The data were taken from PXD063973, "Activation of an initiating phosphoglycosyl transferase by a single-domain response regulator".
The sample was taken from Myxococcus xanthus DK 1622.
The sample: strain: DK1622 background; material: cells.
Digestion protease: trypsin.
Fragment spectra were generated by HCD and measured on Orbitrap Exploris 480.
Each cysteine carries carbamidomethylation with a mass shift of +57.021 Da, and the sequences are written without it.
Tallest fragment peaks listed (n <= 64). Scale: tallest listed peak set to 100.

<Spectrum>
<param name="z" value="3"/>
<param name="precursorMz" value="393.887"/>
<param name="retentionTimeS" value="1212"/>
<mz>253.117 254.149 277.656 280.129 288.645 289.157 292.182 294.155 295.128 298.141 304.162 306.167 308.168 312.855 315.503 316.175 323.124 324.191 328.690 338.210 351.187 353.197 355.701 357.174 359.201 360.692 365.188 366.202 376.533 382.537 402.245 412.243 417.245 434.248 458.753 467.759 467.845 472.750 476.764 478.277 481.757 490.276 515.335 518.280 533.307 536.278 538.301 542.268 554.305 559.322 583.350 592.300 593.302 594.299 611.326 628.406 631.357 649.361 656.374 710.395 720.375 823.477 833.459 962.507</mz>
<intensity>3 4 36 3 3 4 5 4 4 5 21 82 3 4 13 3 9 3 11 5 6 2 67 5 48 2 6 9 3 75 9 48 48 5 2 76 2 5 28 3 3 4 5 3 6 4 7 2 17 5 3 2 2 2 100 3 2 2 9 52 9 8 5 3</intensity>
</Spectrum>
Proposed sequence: NLELVGHIER
Match probability: 99%
PTMs: none
Protein: Oxidoreductase, aldo/keto reductase family (MXAN_0303, Q1DFJ0)
Residues: 241-250
Protein's organism: Myxococcus xanthus
Assignments:
- y_2, 304.16
- y_3, 417.25
- y_4, 554.31
- y_4++, 277.66
- y_5, 611.33
- y_5++, 306.17
- y_6, 710.40
- y_6++, 355.70
- y_7, 823.48
- y_7++, 412.24
- y_8++, 476.76
- y_9++, 533.31
- b_3, 357.17
- y_5-NH3, 594.30
- y_8-H2O++, 467.76
- int VGH, 294.16